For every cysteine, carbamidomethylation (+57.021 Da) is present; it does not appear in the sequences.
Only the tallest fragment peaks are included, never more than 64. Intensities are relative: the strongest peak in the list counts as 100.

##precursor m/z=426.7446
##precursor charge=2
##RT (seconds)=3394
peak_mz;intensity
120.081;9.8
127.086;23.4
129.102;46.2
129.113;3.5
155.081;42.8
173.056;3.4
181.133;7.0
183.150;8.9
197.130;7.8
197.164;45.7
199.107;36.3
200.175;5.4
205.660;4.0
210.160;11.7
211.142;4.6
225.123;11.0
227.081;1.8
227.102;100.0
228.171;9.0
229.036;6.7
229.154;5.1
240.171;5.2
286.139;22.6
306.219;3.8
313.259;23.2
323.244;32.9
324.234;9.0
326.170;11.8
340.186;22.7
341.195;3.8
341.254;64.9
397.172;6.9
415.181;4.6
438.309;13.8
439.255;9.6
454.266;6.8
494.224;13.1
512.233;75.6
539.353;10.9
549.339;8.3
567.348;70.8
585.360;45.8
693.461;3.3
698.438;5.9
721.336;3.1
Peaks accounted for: y2 = 173.06; y3 = 286.14; y4 = 415.18; y5 = 512.23; b2 = 228.17; b3 = 341.25; b4 = 438.31; b5 = 567.35; y4-H2O = 397.17; y5-H2O = 494.22; b2-H2O = 210.16; b2-NH3 = 211.14; b3-H2O = 323.24; b5-H2O = 549.34; a2 = 200.18; a3 = 313.26; a5 = 539.35; int. PE-CO = 199.11; int. PE = 227.10; int. IPE = 340.19; int. VIPE = 439.26
Best candidate: KVIPELN[-17.0265]G (70%) / another sequence or form (30%)

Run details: Species of origin: Homo sapiens. The protease used was Lys-N. Run on Orbitrap Eclipse, fragmented with HCD.